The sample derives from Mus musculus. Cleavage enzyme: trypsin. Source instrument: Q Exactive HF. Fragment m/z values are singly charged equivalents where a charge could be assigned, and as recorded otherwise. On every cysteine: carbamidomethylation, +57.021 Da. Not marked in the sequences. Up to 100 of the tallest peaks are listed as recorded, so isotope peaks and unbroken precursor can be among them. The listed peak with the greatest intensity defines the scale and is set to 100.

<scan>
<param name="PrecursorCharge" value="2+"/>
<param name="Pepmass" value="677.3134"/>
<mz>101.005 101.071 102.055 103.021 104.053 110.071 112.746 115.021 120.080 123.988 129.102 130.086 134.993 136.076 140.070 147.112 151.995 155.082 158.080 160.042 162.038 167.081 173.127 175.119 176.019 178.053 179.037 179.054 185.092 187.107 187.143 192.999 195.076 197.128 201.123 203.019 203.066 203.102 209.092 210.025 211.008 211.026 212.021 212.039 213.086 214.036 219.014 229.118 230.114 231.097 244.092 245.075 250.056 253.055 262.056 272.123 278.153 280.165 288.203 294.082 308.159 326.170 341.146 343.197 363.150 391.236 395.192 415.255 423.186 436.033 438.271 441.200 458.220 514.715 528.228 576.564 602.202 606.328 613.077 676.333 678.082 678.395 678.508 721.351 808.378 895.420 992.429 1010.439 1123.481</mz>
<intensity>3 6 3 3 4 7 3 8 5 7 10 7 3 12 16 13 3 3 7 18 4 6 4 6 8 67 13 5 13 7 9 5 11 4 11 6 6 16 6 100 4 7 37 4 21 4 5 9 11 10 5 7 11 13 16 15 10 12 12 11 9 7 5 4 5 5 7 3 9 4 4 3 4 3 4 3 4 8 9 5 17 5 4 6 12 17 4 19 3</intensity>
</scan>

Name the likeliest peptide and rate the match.
ETLDSSDSQIMK
How sure: secure

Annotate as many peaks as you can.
{"213.086": "b(2)-H2O+", "1010.439": "y(9)+", "895.420": "y(8)+", "203.102": "a(2)+", "147.112": "y(1)+", "808.378": "y(7)+", "129.102": "y(1)-H2O+", "231.097": "b(2)+", "278.153": "y(2)+", "606.328": "y(5)+", "130.086": "y(1)-NH3+", "326.170": "b(3)-H2O+", "721.351": "y(6)+", "101.071": "imm Q", "391.236": "y(3)+", "104.053": "imm M", "992.429": "y(9)-H2O+", "528.228": "b(5)-H2O+", "441.200": "b(4)-H2O+", "102.055": "a(1)+"}